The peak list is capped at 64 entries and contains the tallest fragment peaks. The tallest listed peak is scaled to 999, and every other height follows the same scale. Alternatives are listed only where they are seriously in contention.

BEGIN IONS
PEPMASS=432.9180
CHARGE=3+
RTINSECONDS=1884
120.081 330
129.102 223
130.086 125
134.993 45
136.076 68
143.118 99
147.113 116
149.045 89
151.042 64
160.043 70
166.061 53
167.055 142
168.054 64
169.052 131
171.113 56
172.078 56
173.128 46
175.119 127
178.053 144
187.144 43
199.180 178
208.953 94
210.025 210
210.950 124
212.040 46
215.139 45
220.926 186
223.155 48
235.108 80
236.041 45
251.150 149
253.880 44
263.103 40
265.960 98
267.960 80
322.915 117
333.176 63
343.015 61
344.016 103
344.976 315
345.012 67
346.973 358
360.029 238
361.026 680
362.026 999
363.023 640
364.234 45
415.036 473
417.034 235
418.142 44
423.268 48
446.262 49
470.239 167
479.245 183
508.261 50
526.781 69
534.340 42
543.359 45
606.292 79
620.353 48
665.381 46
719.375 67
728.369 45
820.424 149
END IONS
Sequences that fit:
  LLLHTIC[Carbamidomethyl]LGEK [90%]
Chemical formula: C58H101N15O16S
Error: +3.9 ppm
Share of listed intensity explained: 16%
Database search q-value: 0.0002
Observed mass: 1295.732 Da
Order not shown by the fragments: G9-E10
Peak assignments: y1-H2O (129.102), y8++ (479.245), a2 (199.180), y8-H2O++ (470.239), y7 (820.424), y1-NH3 (130.086), y1 (147.113), y5 (606.292), y9-H2O++ (526.781), y6 (719.375), y3 (333.176), y4 (446.262)

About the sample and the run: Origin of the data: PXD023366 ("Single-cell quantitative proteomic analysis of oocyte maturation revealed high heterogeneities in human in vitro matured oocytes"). The sample is from Homo sapiens. Conditions of this sample: material: oocyte (single cell); time: metaphase II; treatment: in vivo maturation. The enzyme used for digestion was trypsin. How were the spectra acquired? On Q Exactive HF, using HCD.